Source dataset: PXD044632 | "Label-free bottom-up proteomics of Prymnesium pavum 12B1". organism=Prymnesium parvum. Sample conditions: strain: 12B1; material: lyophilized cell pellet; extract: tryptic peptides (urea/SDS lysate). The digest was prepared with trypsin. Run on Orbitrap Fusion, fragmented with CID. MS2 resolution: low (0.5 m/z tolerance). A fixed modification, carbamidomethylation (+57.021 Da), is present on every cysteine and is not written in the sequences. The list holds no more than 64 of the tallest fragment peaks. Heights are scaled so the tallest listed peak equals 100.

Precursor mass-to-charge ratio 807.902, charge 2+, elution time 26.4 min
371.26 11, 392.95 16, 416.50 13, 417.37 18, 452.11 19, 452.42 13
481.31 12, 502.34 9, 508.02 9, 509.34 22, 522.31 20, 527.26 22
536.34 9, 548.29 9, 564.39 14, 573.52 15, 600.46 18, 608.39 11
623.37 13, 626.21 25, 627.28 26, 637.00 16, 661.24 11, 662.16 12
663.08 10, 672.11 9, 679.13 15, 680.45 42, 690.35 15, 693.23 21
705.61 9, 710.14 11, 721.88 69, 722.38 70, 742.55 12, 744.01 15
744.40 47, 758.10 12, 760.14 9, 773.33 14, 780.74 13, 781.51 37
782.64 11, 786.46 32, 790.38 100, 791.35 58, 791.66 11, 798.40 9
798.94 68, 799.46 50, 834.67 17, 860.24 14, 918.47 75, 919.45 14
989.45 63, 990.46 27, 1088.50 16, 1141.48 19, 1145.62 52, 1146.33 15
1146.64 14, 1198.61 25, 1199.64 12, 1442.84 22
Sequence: ATPTVGVAHTSTSTER (99%)
Chemical formula: C66H111N21O26
Calculated monoisotopic mass: 1613.8009 Da
Explained intensity: 42%
Cleavages seen: 8 of 15
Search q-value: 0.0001
Protein: RRM domain-containing protein (AB1Y20_012719, A0AB34ILL4)
Location: 457-472
Species: Prymnesium parvum
Measured neutral mass: 1613.789 Da
Stretches of unproven order: A1-T2, P3-T4, S11-R16
Ion assignments: b4 at 371.26, b5-H2O at 452.42, b6-H2O at 509.34, b6 at 527.26, y11^2 at 573.52, b7-H2O at 608.39, b7 at 626.21, y6 at 680.45, y14^2 at 721.88, y7 at 781.51, y7 isotope at 782.64, prec-H2O^2 at 798.94, b9 at 834.67, y8 at 918.47, y8 isotope at 919.45, y9 at 989.45, y9 isotope at 990.46, y10 at 1088.50, y11 at 1145.62, y14 at 1442.84